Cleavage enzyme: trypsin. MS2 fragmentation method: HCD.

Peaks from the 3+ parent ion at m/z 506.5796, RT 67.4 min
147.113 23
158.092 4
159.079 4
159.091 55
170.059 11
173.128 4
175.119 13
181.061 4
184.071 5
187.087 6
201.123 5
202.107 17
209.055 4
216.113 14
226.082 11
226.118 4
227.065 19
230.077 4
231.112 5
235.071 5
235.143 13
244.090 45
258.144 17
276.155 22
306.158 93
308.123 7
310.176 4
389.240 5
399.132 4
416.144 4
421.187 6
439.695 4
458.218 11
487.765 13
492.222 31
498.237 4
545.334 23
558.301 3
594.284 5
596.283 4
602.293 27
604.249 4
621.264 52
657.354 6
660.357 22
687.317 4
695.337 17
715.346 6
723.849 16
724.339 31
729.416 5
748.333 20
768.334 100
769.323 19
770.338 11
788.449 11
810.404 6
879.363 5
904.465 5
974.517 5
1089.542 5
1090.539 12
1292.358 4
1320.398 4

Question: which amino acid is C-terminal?
The residue is lysine (K).

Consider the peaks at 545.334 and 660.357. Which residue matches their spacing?
The residue matching the gap of 115.023 is asparagine (N) with deamidation, residue mass 115.027.

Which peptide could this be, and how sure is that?
AGWNDADKN(deam)GVLEK (near certain, 99%)

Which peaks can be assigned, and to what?
y(1)	147.113
imm(W)	159.091
y(2)-H2O	258.144
y(2)	276.155
y(3)	389.240
internal NDAD	416.144
y(9)²⁺	487.765
y(5)	545.334
y(11)²⁺	602.293
y(6)	660.357
y(12)²⁺	695.337
y(13)²⁺	723.849
y(7)	788.449
y(9)	974.517
y(10)	1089.542

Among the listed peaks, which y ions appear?
y1, y2, y3, y5, y6, y7, y9, y10, y11, y12 and y13.

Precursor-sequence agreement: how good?
Against the calculated m/z of 506.5792, the error is +0.8 ppm.

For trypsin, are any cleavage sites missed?
Count: 1. Location: after K8.

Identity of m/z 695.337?
That's y(12)²⁺ at m/z 695.337, in other words the last 12 residues (WNDADKNGVLEK), charge 2+.